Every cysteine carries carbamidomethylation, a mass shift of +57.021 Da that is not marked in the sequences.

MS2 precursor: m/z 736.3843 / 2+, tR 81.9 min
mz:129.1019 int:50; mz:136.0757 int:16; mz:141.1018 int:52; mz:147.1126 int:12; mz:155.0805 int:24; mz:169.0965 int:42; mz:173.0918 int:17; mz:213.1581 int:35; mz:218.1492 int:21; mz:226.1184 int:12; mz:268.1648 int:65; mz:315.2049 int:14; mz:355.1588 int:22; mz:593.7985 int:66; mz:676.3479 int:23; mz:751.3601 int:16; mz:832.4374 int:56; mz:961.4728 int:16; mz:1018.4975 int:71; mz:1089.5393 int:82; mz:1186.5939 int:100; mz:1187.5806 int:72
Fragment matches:
129.1019	y1-H2O
141.1018	int. PA-CO
147.1126	y1
155.0805	b2-H2O
169.0965	int. PA
173.0918	b2
218.1492	y2
226.1184	int. PAG
268.1648	b3-H2O
355.1588	int. PAGE
593.7985	y12^2
676.3479	y6
832.4374	y8
961.4728	y9
1018.4975	y10
1089.5393	y11
1186.5939	y12
Shortlist:
#1 ATLPAGEGVSLEEAK (confidence 99%)
Modified residues: none
Elemental formula: C63H106N16O24
Calculated monoisotopic mass: 1470.7566 Da
Precursor error: -1.7 ppm
Cleavages seen: 9 of 14
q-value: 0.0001
Order taken from the database: A1-T2, G8-V9, S10-E13

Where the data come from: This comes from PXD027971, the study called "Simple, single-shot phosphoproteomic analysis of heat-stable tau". The study covers Macaca mulatta and Rattus norvegicus. Enzyme: trypsin. Instrument of acquisition: Q Exactive.